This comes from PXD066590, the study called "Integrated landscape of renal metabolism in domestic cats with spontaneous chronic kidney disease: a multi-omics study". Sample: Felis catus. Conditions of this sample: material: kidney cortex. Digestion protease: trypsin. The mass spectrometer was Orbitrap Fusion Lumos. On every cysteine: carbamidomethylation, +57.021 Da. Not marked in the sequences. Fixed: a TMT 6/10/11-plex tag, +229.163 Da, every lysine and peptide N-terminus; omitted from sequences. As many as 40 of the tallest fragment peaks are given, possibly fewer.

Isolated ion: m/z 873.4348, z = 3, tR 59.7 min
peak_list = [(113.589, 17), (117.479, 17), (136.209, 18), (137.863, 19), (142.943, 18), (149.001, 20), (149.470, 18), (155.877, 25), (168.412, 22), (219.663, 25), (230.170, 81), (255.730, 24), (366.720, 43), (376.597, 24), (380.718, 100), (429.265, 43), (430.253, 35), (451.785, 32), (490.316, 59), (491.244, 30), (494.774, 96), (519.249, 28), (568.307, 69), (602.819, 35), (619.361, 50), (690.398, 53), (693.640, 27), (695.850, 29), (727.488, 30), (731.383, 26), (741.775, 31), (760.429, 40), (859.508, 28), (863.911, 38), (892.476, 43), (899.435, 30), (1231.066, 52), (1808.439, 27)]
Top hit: QAPPHVEFSTSNSDAMAEGGK (99%)
Mods: only the fixed ones
Mass error: -0.9 ppm
Intensity explained: 55%
Cleavages seen: 10 of 20
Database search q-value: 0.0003
Protein match: A-kinase anchor protein 2 C-terminal domain-containing protein (PALM2AKAP2, A0ABI7WIE6)
Residues: 573-593
Measured neutral mass: 2617.283 Da
Residues the ladder does not order: Q1-A2, P3-H5, S9-D14, G19-K21
Fragment ions:
ion	m/z
whole tag	230.17
b5^2	380.72
b2	429.27
b6^2	430.25
y3	490.32
b7^2	494.77
b8^2	568.31
b9-H2O^2	602.82
y4	619.36
y5	690.40
b5	760.43
b14^2	863.91
y7	892.48
b15^2	899.44